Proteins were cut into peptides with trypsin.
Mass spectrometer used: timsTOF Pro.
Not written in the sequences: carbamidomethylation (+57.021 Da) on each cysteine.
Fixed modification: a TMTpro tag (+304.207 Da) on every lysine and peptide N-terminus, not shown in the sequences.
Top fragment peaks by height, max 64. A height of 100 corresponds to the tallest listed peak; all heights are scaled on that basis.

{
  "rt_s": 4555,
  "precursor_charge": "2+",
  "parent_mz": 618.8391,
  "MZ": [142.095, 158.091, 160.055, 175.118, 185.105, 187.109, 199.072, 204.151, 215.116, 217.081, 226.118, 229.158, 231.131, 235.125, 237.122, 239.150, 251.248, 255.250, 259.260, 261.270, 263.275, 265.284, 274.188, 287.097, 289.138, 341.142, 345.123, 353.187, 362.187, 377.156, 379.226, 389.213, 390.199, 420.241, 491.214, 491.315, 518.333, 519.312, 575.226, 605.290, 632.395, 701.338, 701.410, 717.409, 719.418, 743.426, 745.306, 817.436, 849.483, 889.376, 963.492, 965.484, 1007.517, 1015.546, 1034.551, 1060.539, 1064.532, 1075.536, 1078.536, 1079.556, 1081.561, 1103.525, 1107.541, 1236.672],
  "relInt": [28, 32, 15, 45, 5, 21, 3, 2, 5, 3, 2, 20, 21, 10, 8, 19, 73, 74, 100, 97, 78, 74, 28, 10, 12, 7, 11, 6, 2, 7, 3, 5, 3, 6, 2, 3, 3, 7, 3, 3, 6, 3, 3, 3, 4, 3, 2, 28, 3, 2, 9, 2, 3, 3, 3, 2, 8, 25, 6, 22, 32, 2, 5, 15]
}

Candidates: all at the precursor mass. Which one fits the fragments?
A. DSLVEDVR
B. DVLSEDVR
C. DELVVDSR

B, i.e. DVLSEDVR. b and y ions matched in the spectrum: 7 for A, 10 for B and 3 for C.

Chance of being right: 0.99
Fragment assignments: y1-NH3 (158.091), y1 (175.118), y2 (274.188), y3 (389.213), b1 (420.241), a2 (491.315), b2 (519.312), y5 (605.290), b3 (632.395), y6-NH3 (701.338), b4-H2O (701.410), b4 (719.418), y7 (817.436), b6 (963.492), prec (1236.672)